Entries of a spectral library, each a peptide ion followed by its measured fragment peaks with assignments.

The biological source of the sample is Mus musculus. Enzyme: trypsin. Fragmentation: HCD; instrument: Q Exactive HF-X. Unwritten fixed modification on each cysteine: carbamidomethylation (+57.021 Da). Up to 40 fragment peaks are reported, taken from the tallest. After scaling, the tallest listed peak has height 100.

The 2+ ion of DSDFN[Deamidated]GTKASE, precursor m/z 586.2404
102.055   23 [immonium E]; 110.071   35; 120.081   47 [immonium F]; 129.066   21; 129.102   100
130.050   17 [y1-H2O]; 136.076   14; 147.113   18; 148.060   49 [y1]; 175.072   56 [a2]
175.119   17; 185.056   41 [b2-H2O]; 203.066   35 [b2]; 217.234   31; 228.097   14
235.090   18 [y2]; 235.110   15; 249.098   14; 261.155   22; 263.103   12 [int(DF)]
272.070   18; 300.083   77 [b3-H2O]; 303.925   27; 318.093   68 [b3]; 401.113   18
434.223   20 [y4]; 473.235   16; 493.243   22; 496.244   15; 535.269   12 [y5]
553.783   22; 554.272   17; 592.296   63 [y6]; 621.301   15; 689.316   16 [y7-H2O]
707.320   69 [y7]; 752.341   15; 854.390   31 [y8]; 881.383   13; 969.414   18 [y9]
Reliability: near certain, 99%